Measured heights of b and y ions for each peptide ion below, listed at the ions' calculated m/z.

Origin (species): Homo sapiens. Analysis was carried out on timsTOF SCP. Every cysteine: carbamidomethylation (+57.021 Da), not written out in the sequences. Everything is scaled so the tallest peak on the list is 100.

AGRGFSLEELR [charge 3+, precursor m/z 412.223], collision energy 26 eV
288.203/40 (y_2);
330.190/47 (y_5^2+);
417.246/74 (y_3);
489.257/39 (b_5);
546.288/100 (y_4);
576.289/57 (b_6);
582.312/25 (y_10^2+);
659.372/36 (y_5);
689.373/27 (b_7);
746.404/14 (y_6);
818.416/14 (b_8)

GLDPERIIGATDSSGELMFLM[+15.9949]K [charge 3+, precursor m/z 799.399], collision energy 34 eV
383.193/96 (b_4);
391.214/66 (b_7^2+);
407.232/58 (y_3);
511.785/59 (b_10^2+);
536.264/70 (y_9^2+);
554.301/58 (y_4);
579.780/71 (y_10^2+);
619.822/83 (b_12^2+);
637.294/64 (y_11^2+);
663.338/100 (b_13^2+);
668.336/20 (b_6);
685.341/47 (y_5);
706.854/59 (b_14^2+);
751.847/54 (y_14^2+);
781.420/43 (b_7);
798.425/51 (y_6);
799.886/51 (b_16^2+);
808.389/61 (y_15^2+);
856.429/41 (b_17^2+);
894.504/33 (b_8);
927.468/49 (y_7);
951.526/5 (b_9);
984.489/52 (y_8);
995.483/37 (b_19^2+);
1022.563/42 (b_10);
1052.025/28 (b_20^2+);
1056.029/53 (y_19^2+);
1071.521/34 (y_9);
1113.543/24 (y_20^2+);
1123.611/46 (b_11);
1158.553/23 (y_10);
1238.638/24 (b_12);
1273.580/40 (y_11)

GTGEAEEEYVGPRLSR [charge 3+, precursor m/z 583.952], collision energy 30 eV
345.140/61 (b_4);
416.178/60 (b_5);
538.796/56 (y_9^2+);
603.317/51 (y_10^2+);
667.839/63 (y_11^2+);
703.357/100 (y_12^2+);
767.878/56 (y_13^2+);
796.389/55 (y_14^2+)

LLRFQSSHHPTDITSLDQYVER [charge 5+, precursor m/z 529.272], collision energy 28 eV
403.230/78 (y_3);
553.796/97 (b_9^2+);
566.293/69 (y_4);
694.352/56 (y_5);
710.360/100 (b_12^2+);
766.902/99 (b_13^2+);
817.426/9 (b_14^2+);
832.468/84 (b_7);
969.526/67 (b_8)